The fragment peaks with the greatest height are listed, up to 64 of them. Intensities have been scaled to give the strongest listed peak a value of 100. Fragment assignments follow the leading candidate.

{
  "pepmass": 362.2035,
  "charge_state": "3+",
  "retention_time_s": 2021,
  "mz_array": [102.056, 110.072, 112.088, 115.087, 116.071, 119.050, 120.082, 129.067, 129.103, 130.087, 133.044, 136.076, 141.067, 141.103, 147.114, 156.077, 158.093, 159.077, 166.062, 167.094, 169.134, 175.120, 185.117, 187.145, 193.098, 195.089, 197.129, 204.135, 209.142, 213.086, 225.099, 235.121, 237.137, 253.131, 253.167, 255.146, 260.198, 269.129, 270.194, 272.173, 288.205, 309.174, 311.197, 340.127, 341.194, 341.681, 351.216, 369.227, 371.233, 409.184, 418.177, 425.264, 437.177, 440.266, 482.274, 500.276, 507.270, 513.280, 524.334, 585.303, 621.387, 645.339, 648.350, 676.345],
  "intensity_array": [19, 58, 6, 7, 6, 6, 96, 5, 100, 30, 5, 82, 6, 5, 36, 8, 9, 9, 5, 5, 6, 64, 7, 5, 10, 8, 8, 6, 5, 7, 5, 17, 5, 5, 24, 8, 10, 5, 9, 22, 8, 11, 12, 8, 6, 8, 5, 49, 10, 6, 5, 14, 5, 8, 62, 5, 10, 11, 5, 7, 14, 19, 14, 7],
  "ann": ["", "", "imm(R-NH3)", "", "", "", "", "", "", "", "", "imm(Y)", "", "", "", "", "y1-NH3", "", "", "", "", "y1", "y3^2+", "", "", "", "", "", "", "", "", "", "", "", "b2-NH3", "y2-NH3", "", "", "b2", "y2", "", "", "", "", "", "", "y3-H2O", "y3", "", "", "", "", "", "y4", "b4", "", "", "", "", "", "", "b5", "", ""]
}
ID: LRPDYAPPR
Estimated probability: 99%
Formula: C49H77N15O13
Error: +5.7 ppm
Explained intensity: 36%
Source protein: Svp26p (CAALFM_C111600WA, A0A1D8PF69)
Protein positions: 126-134
Organism: Candida albicans

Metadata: This sample is of Candida albicans origin. Sample details: material: isolated mitochondria; extract: FASP trypsin digest. Enzyme used for proteolysis: trypsin. Instrument: LTQ Orbitrap Elite; fragmentation: HCD.